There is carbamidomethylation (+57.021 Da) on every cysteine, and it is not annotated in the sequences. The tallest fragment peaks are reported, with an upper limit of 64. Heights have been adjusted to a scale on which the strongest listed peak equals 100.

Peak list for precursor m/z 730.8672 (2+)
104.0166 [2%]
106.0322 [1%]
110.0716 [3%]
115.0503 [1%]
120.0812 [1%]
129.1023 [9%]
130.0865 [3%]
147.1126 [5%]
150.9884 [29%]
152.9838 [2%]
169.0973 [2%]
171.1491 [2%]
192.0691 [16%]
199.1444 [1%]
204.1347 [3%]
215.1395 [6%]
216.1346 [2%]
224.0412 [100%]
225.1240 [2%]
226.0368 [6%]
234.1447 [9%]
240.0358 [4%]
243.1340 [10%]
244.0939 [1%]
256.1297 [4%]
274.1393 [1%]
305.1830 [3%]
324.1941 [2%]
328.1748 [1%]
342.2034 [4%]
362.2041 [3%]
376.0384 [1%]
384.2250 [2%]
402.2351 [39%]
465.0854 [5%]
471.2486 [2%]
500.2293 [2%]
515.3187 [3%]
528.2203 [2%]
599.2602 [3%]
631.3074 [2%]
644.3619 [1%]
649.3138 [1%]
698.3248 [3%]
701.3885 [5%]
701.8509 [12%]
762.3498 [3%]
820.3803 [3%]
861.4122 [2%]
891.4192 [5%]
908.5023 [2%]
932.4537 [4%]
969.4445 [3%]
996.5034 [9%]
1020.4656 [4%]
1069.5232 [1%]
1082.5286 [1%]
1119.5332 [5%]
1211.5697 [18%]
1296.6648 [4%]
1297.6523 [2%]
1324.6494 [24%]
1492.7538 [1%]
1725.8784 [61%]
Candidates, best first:
- ELVVQ(+0.98)AGNTGTQDK (prob. 90%)
Mass error: +3.0 ppm
Matched intensity: 13%
Bonds covered: 7 of 13
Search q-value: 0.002
Measured neutral mass: 1459.720 Da
Order taken from the database: E1-L2, G7-N8, T9-D13
Interpreted peaks: 147.1126 (y1), 649.3138 (y6), 820.3803 (y8), 891.4192 (y9), 1020.4656 (y10), 1119.5332 (y11), 243.1340 (b2), 342.2034 (b3), 129.1023 (y1-H2O), 130.0865 (y1-NH3), 631.3074 (y6-H2O), 225.1240 (b2-H2O), 324.1941 (b3-H2O), 215.1395 (a2)

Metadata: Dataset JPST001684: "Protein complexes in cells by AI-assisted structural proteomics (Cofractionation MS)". Sample source (organism): Bacillus subtilis subsp. subtilis str. 168. Cleaved with trypsin. Instrument | Q Exactive.